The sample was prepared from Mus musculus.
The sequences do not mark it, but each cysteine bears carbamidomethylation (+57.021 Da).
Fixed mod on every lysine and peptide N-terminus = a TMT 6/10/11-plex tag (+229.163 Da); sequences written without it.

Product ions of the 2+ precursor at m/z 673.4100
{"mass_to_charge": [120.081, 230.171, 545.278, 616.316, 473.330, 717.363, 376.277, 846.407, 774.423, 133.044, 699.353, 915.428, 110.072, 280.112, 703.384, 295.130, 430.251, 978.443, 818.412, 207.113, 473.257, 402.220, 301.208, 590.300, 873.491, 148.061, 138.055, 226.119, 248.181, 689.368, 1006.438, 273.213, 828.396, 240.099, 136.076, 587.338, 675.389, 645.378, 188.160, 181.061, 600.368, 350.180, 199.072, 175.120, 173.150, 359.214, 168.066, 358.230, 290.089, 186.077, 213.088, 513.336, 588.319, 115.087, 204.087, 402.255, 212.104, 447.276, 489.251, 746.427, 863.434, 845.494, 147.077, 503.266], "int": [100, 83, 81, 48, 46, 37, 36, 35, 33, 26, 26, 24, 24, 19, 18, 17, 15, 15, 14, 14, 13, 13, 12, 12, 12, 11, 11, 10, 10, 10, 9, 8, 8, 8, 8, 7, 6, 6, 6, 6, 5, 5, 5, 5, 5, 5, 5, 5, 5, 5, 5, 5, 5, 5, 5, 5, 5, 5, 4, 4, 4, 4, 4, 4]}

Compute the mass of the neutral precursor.
The neutral mass is 1344.805 Da, from (m/z − 1.00728) × 2.

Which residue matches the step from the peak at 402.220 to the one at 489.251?
Here the gap is 87.031, a match for serine (S) with its residue mass of 87.032.

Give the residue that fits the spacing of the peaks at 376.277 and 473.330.
The residue mass of proline (P) is 97.053, which matches the gap of 97.053.

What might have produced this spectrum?
- GN[Deamidated]STLAVPK (confidence 0.99)

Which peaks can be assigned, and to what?
  376.277 y1 +K
  473.330 y2 +P
  402.220 b2 +GN[Deamidated]
  489.251 b3 +S
  590.300 b4 +T
  703.384 b5 +L
  774.423 b6 +A
  873.491 b7 +V
  675.389 a5
  746.427 a6
  845.494 a7
  230.171 cleaved tag

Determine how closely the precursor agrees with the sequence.
theoretical_mz=673.4082; error=+2.7 ppm.

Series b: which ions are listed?
b2, b3, b4, b5, b6 and b7.

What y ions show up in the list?
y1 and y2.